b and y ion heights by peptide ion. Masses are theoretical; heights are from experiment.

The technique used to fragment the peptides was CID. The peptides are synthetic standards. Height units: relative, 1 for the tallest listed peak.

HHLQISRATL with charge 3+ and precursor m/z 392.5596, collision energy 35
258.64=1.000 b4(2+)|547.32=0.865 y5|522.79=0.657 b9(2+)|660.40=0.604 y6|516.27=0.553 b4|
275.13=0.345 b2|330.71=0.198 y6(2+)|472.26=0.167 b8(2+)|315.18=0.160 b5(2+)|460.29=0.101 y4|
132.10=0.066 y1|451.28=0.066 y8(2+)|358.70=0.064 b6(2+)|436.75=0.044 b7(2+)|233.15=0.035 y2|
629.35=0.033 b5|194.61=0.030 b3(2+)|274.16=0.023 y5(2+)|519.81=0.012 y9(2+)|788.46=0.008 y7|
304.19=0.005 y3|138.07=0.003 b2(2+)|230.65=0.003 y4(2+)|943.52=0.001 b8

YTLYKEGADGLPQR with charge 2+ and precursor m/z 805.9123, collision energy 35
570.34=1.000 y5|942.46=0.827 y9|1070.56=0.461 y10|813.42=0.451 y8|1041.49=0.413 b9|
400.23=0.345 y3|798.40=0.318 b6|673.86=0.218 y12(2+)|1211.59=0.209 b11|1233.62=0.179 y11|
685.36=0.165 y6|535.78=0.137 y10(2+)|513.31=0.134 y4|617.31=0.124 y11(2+)|756.40=0.101 y7|
541.27=0.067 b4|926.46=0.063 b8|724.38=0.062 y13(2+)|378.20=0.049 b3|669.36=0.047 b5|
1346.71=0.041 y12|855.42=0.036 b7|718.86=0.027 b13(2+)|1436.71=0.025 b13|265.12=0.016 b2|
1098.51=0.016 b10|428.22=0.014 b7(2+)|303.18=0.008 y2|606.30=0.005 b11(2+)|1308.65=0.004 b12|
521.25=0.003 b9(2+)|1447.75=0.002 y13|407.21=0.002 y8(2+)

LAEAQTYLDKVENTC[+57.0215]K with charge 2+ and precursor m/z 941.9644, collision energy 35
878.44=1.000 y7|1269.61=0.406 y10|1106.55=0.397 y9|993.47=0.377 y8|885.42=0.355 y15(2+)|
785.38=0.343 y13(2+)|849.90=0.343 y14(2+)|1370.66=0.323 y11|1232.65=0.282 b11|868.91=0.281 b15(2+)|
681.35=0.222 b12(2+)|777.38=0.218 b7|651.28=0.191 y5|1361.69=0.168 b12|750.35=0.162 y6|
738.37=0.159 b13(2+)|788.90=0.150 b14(2+)|749.86=0.150 y12(2+)|1005.49=0.134 b9|513.27=0.129 b5|
1475.74=0.124 b13|1498.72=0.122 y12|522.23=0.121 y4|614.31=0.103 b6|1569.76=0.096 y13|
1133.58=0.085 b10|497.24=0.070 y8(2+)|635.31=0.070 y10(2+)|408.19=0.065 y3|567.30=0.058 b10(2+)|
385.21=0.046 b4|314.17=0.040 b3|1698.80=0.026 y14|307.14=0.022 y2|685.83=0.019 y11(2+)

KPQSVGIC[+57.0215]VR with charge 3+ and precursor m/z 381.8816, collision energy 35
434.22=1.000 y3|435.73=0.733 b8(2+)|355.71=0.684 b7(2+)|274.15=0.533 y4(2+)|274.19=0.533 y2|
604.32=0.282 y5|597.34=0.263 b6|302.67=0.219 y5(2+)|540.31=0.125 b5|270.66=0.096 b5(2+)|
217.61=0.092 y3(2+)|547.30=0.066 y4|354.21=0.060 b3|441.25=0.058 b4|175.12=0.055 y1|
485.26=0.055 b9(2+)|710.42=0.050 b7|299.17=0.047 b6(2+)|226.15=0.043 b2|459.74=0.041 y8(2+)|
352.20=0.040 y6(2+)|395.72=0.031 y7(2+)|221.13=0.014 b4(2+)|508.27=0.008 y9(2+)|703.39=0.003 y6|
870.45=0.002 b8|137.60=0.001 y2(2+)